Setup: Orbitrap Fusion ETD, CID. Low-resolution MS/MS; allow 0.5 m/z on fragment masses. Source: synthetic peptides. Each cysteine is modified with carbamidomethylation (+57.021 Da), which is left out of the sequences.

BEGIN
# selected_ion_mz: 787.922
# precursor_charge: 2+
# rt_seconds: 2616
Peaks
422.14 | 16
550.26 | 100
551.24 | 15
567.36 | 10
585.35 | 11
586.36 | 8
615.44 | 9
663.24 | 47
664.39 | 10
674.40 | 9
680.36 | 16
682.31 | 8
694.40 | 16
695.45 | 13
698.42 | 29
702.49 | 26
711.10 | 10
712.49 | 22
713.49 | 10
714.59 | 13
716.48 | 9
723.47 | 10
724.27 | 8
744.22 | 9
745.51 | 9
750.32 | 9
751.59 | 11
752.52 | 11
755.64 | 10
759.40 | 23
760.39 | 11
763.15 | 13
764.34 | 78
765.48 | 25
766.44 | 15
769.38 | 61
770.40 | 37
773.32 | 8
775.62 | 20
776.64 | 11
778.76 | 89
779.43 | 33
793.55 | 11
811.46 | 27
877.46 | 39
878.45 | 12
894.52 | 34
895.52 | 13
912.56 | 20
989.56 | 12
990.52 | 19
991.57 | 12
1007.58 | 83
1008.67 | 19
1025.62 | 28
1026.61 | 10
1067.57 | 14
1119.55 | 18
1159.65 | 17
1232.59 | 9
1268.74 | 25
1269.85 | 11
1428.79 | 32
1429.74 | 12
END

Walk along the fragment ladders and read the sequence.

Precursor (2+) at m/z 787.922: neutral mass 1573.829 Da.

y series (read from the C-terminus; start 19.018, water plus a proton):
y? 422.14: +403.12 = unidentified residues
y? 550.26: +128.12 = K/Q
y? 663.24: +112.98 = L/I
y? 764.34: +101.10 = T
y? 877.46: +113.12 = L/I
y? 990.52: +113.06 = L/I
y? 1119.55: +129.03 = E
y? 1232.59: +113.04 = L/I
End of the y ladder to MH+: 342.25 = a gap that may be R + W (this step gives no order)

b ions, from the N-terminus, starting at a proton (1.007):
b? 585.35: +584.34 = unidentified residues
b? 698.42: +113.07 = L/I
b? 811.46: +113.04 = L/I
b? 912.56: +101.10 = T
b? 1025.62: +113.06 = L/I
b? 1268.74: +243.12 = a gap that may be D + K/Q, or E + N, or G + W, or R + S (this step gives no order)
b? 1428.79: +160.05 = C(+57.02)
What is left from the last b ion to MH+ less water: 128.04 = K/Q

Across the two ladders, b 1268.74 to the complement of y 422.14: 115.04 = D

These steps get as far as [342.25 Da]LELLTL(K/Q)DC(K/Q), leaving the gaps open. Each L may be isoleucine.

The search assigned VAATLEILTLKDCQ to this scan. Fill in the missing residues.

342.25 = VAAT (calculated 342.190)
Calculated mass 1573.839 Da; observed 1573.829 Da.

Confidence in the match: 0.90
Annotation:
422.14,y(3)
550.26,y(4)
551.24,y(4) M+1
567.36,b(6)-H2O
585.35,b(6)
663.24,y(5)
664.39,y(5) M+1
680.36,b(7)-H2O
698.42,b(7)
764.34,y(6)
765.48,y(6) M+1
778.76,parent-H2O++
793.55,b(8)-H2O
811.46,b(8)
877.46,y(7)
878.45,y(7) M+1
894.52,b(9)-H2O
895.52,b(9)-H2O M+1
912.56,b(9)
990.52,y(8)
991.57,y(8) M+1
1007.58,b(10)-H2O
1008.67,b(10)-H2O M+1
1025.62,b(10)
1026.61,b(10) M+1
1119.55,y(9)
1232.59,y(10)
1268.74,b(12)
1269.85,b(12) M+1
1428.79,b(13)
1429.74,b(13) M+1